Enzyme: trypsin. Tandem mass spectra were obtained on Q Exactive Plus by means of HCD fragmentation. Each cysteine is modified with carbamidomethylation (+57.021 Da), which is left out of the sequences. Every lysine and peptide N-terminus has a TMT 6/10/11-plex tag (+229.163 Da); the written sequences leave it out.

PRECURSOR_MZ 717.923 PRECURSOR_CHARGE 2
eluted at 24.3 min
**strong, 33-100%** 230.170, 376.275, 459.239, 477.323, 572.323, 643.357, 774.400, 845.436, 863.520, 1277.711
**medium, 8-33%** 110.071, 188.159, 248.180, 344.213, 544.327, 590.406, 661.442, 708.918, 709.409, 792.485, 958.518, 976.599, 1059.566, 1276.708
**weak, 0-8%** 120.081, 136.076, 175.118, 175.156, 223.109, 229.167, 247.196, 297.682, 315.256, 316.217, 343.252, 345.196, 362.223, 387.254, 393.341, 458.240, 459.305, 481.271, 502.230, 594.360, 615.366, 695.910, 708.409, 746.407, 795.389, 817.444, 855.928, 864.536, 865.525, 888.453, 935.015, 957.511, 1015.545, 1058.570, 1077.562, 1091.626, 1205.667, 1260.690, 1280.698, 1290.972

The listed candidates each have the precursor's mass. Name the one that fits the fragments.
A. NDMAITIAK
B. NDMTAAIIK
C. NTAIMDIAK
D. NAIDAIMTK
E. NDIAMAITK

Option E, NDIAMAITK. How many b and y ions match? 8 for A, 6 for B, 4 for C, 8 for D and 16 for E.

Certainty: near certain, 99%
Explained peaks:
- 376.275: y(1)
- 477.323: y(2)
- 590.406: y(3)
- 661.442: y(4)
- 792.485: y(5)
- 863.520: y(6)
- 976.599: y(7)
- 1091.626: y(8)
- 344.213: b(1)
- 459.239: b(2)
- 572.323: b(3)
- 643.357: b(4)
- 774.400: b(5)
- 845.436: b(6)
- 958.518: b(7)
- 1059.566: b(8)
- 316.217: a(1)
- 544.327: a(3)
- 615.366: a(4)
- 746.407: a(5)
- 817.444: a(6)
- 708.918: prec-H2O 2+
- 709.409: prec-NH3 2+
- 230.170: cleaved tag